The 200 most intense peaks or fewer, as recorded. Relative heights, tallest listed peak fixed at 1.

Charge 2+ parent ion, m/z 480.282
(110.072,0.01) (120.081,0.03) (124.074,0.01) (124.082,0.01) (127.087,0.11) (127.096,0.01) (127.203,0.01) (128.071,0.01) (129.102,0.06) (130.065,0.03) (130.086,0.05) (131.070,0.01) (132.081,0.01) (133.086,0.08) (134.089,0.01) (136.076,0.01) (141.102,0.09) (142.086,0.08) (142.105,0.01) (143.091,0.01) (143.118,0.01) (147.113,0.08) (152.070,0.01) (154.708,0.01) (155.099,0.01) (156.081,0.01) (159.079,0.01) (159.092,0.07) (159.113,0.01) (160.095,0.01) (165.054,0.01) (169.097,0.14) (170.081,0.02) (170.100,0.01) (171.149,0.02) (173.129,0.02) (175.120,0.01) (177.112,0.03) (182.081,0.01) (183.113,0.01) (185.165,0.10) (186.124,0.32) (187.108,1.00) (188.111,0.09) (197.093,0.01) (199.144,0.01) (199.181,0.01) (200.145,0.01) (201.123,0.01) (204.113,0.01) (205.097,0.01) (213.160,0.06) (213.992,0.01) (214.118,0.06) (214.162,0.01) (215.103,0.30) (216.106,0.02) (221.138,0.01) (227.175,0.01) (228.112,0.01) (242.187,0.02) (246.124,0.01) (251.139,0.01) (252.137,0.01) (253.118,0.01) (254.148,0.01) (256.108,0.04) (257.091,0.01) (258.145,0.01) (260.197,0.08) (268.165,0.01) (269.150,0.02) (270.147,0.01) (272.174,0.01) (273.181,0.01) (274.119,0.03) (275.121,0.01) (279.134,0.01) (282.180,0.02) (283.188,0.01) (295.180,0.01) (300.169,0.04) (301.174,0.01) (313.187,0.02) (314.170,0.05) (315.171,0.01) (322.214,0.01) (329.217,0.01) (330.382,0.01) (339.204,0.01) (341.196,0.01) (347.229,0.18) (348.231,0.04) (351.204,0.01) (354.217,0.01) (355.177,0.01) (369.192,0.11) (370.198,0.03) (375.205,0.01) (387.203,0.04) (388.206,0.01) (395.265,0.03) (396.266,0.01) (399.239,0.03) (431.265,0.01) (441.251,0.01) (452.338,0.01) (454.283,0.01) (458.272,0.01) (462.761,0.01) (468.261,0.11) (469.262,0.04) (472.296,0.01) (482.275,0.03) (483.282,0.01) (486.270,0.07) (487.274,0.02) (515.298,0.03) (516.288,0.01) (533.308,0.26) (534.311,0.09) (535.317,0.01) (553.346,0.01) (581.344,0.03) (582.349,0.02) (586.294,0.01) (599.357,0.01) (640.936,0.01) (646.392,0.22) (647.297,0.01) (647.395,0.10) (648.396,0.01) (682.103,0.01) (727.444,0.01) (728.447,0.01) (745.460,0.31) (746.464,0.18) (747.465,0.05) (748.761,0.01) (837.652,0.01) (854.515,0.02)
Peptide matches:
1. N(deam)VVIWSIK (prob. 99%)
Theoretical neutral mass: 958.5488 Da; Protein: AP-1 complex subunit mu-2 (AP1M2, Q9Y6Q5); Location: 339-346; Organism: Homo sapiens; Neutral mass: 958.549 Da; Order not fixed by the main ion series: N1-V2
What each peak is: 129.102 = y1-H2O+ | 130.086 = y1-NH3+ | 147.113 = y1+ | 159.092 = imm W | 160.095 = imm W M+1 | 171.149 = int VV-CO | 173.129 = int SI-CO | 183.113 = int SI-H2O | 185.165 = int VI-CO | 187.108 = a2+ | 188.111 = a2+ M+1 | 197.093 = b2-H2O+ | 199.144 = int VV | 201.123 = int SI | 213.160 = int VI | 214.162 = int VI M+1 | 215.103 = b2+ | 216.106 = b2+ M+1 | 242.187 = y2-H2O+ | 246.124 = int WS-CO | 256.108 = int WS-H2O | 260.197 = y2+ | 272.174 = int IW-CO | 274.119 = int WS | 275.121 = int WS M+1 | 300.169 = int IW | 301.174 = int IW M+1 | 314.170 = b3+ | 315.171 = b3+ M+1 | 329.217 = y3-H2O+ | 347.229 = y3+ | 348.231 = y3+ M+1 | 369.192 = int IWS-H2O | 370.198 = int IWS-H2O M+1 | 387.203 = int IWS | 388.206 = int IWS M+1 | 399.239 = int VIW | 486.270 = int VIWS | 487.274 = int VIWS M+1 | 515.298 = y4-H2O+ | 533.308 = y4+ | 534.311 = y4+ M+1 | 535.317 = y4+ M+2 | 646.392 = y5+ | 647.395 = y5+ M+1 | 648.396 = y5+ M+2 | 727.444 = y6-H2O+ | 728.447 = y6-H2O+ M+1 | 745.460 = y6+ | 746.464 = y6+ M+1 | 747.465 = y6+ M+2

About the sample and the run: Derived from Homo sapiens. Peptides were generated by digestion with trypsin. Fragmentation = HCD.